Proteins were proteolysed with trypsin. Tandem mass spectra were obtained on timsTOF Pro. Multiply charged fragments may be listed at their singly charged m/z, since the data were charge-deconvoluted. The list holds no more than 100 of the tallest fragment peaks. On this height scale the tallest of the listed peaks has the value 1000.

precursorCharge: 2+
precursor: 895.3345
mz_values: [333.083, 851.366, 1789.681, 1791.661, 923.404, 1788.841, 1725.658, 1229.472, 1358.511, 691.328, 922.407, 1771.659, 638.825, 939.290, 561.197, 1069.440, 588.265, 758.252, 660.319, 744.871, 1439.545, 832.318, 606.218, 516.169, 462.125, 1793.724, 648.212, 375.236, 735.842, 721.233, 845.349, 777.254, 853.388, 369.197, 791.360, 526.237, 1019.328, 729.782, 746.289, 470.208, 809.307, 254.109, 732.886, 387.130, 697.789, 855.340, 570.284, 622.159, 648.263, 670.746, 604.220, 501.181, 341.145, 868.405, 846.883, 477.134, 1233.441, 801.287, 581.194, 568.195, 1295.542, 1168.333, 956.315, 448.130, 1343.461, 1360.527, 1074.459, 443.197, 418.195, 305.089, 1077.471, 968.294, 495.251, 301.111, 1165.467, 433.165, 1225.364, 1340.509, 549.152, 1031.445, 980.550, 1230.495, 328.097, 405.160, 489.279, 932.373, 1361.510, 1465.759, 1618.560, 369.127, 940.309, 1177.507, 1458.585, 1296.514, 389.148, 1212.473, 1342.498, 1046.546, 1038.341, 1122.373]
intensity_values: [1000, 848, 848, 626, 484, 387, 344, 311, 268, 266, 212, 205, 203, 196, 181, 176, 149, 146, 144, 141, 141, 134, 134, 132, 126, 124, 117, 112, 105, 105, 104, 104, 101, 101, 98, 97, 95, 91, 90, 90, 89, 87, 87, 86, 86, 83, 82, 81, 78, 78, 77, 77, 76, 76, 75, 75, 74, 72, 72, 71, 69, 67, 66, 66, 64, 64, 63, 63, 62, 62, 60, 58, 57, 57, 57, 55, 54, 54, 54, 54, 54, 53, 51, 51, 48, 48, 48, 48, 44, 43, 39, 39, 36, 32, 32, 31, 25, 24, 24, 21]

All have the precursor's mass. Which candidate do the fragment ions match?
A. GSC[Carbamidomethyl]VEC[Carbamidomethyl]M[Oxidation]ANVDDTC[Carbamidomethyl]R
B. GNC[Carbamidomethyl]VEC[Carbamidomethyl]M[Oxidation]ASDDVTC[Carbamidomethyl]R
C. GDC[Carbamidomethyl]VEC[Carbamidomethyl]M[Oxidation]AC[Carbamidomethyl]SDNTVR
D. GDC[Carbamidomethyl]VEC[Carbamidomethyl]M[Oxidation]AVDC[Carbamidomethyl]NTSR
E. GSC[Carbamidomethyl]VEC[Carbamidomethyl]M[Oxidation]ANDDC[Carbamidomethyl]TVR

Selected: C, GDC[Carbamidomethyl]VEC[Carbamidomethyl]M[Oxidation]AC[Carbamidomethyl]SDNTVR. The matched b and y ions number 1 for A, 3 for B, 13 for C, 10 for D and 2 for E.

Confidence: confident, 99%
Assigned peaks:
305.089,a3
333.083,b3
375.236,y3
389.148,internal C[Carbamidomethyl]VE
489.279,y4
561.197,b5
670.746,y11-H2O²⁺
691.328,y6
721.233,b6
809.307,y13²⁺
851.366,y7
922.407,y8
939.290,b8
1069.440,y9
1165.467,y10-CH4SO
1168.333,b10-H2O
1229.472,y10
1340.509,y11-H2O
1358.511,y11